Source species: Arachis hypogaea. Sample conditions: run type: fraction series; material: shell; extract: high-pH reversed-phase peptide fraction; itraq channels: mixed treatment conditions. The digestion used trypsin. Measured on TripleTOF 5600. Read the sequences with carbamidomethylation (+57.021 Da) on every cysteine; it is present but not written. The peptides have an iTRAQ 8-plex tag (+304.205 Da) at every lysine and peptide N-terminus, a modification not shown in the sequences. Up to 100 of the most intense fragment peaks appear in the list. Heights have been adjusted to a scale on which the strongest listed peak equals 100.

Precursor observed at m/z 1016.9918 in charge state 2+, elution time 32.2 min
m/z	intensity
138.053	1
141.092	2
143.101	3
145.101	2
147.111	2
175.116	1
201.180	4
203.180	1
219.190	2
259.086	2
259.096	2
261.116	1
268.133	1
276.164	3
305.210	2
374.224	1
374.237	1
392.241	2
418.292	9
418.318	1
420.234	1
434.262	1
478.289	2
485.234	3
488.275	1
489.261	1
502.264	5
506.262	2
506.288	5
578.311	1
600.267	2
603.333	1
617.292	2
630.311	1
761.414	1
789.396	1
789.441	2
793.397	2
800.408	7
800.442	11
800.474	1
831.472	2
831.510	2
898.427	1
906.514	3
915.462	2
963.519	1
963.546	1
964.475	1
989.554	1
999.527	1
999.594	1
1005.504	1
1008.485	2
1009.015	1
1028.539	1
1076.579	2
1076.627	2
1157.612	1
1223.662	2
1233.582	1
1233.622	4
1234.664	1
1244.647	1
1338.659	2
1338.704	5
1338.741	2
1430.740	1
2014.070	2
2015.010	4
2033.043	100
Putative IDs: {"SNPWSELDGLQPETR": "99%"}
Modifications: only the fixed ones; Molecular formula: C81[13C]7H137N24[15N]O30; Precursor mass error: -23.5 ppm; Cleavages seen: 10 of 14; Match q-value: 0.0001; Source protein: Methylenetetrahydrofolate reductase (Ahy_A01g003736, A0A445ETR1); Protein positions: 410-424; Organism: Arachis hypogaea; Measured neutral mass: 2031.969 Da
Peak annotations: 175.12 (y1), 276.16 (y2), 305.21 (whole tag), 392.24 (b1), 478.29 (a2), 485.23 (y4-NH3), 488.28 (b2-H2O), 489.26 (b2-NH3), 502.26 (y4), 506.26 (y9-NH3++), 506.29 (b2), 603.33 (b3), 630.31 (y5), 800.44 (y7), 898.43 (y8-NH3), 915.46 (y8), 1005.50 (b6), 1008.49 (p-NH3++), 1028.54 (y9), 1233.62 (b8)